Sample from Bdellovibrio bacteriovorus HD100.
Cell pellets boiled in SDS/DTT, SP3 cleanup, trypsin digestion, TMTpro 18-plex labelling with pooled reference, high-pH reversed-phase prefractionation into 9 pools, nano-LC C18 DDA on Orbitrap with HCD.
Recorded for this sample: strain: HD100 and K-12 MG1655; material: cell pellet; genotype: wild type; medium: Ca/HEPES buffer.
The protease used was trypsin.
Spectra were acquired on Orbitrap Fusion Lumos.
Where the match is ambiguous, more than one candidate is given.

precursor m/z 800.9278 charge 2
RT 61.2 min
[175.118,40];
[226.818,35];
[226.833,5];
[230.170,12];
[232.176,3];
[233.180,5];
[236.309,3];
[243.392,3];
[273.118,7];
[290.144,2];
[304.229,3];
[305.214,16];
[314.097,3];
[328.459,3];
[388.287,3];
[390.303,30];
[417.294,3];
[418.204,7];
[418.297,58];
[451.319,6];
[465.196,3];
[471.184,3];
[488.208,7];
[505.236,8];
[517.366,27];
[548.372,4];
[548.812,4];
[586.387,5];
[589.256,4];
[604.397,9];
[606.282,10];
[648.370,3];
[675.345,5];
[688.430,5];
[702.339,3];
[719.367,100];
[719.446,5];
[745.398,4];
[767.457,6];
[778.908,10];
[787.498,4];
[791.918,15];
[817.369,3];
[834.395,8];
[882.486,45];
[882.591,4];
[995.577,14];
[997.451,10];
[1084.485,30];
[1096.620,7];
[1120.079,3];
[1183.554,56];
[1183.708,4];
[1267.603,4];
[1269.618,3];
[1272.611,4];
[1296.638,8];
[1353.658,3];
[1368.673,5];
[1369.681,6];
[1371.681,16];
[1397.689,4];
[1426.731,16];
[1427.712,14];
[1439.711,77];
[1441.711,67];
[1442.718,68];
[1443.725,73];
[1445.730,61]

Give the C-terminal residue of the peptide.
Arginine, i.e. R.

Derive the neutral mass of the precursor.
From (m/z − 1.00728) × 2 we get 1599.841 Da.

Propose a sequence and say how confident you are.
[TMTpro]-IVSYDLTSQDR
Reliability: 99%

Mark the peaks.
175.118: y1 | 290.144: y2 | 418.204: y3 | 505.236: y4 | 606.282: y5 | 719.367: y6 | 834.395: y7 | 997.451: y8 | 1084.485: y9 | 1183.554: y10 | 418.297: b1 | 517.366: b2 | 604.397: b3 | 767.457: b4 | 882.486: b5 | 995.577: b6 | 1096.620: b7 | 1426.731: b10 | 273.118: y2-NH3 | 488.208: y4-NH3 | 589.256: y5-NH3 | 702.339: y6-NH3 | 817.369: y7-NH3 | 586.387: b3-H2O | 390.303: a1 | 791.918: p-H2O^2 | 465.196: internal VSYD | 305.214: whole tag

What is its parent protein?
Flagellar motor switch protein FliM (fliM, Q6MI46), residues 43 to 53.

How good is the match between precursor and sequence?
A theoretical m/z of 800.9287 puts the error at -1.2 ppm.

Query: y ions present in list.
y1, y2, y3, y4, y5, y6, y7, y8, y9 and y10.